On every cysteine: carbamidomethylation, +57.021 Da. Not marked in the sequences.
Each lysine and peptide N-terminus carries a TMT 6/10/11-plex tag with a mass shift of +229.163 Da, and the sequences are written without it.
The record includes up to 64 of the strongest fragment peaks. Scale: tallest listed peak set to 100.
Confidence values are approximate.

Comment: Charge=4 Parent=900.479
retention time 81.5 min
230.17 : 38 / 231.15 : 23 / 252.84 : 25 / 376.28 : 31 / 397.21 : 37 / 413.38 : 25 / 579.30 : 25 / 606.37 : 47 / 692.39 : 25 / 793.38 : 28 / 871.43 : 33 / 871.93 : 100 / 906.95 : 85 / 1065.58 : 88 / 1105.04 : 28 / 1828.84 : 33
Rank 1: DSFIVYQGHHGDVGAPIADVILPGAAYTEK
Estimated confidence: 0.90
Competing matches: none close
Formula: C159[13C]8H254N38[15N]2O48
Intensity explained: 69%
Bond coverage: 9 of 29
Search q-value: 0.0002
Precursor neutral mass: 3597.887 Da
Matched peaks: 230.17 is intact tag, 376.28 is y1, 397.21 is int(PIAD), 579.30 is b3, 606.37 is y3, 692.39 is b4, 793.38 is b12^2, 871.43 is b14^2, 906.95 is b15^2, 1065.58 is y8, 1105.04 is b19^2

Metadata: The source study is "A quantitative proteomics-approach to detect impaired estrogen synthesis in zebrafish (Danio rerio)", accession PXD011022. Sample: Danio rerio. Recorded for this sample: material: testis; time: 21 days exposure. Cleaved with trypsin. The mass spectrometer used for acquisition was Q Exactive.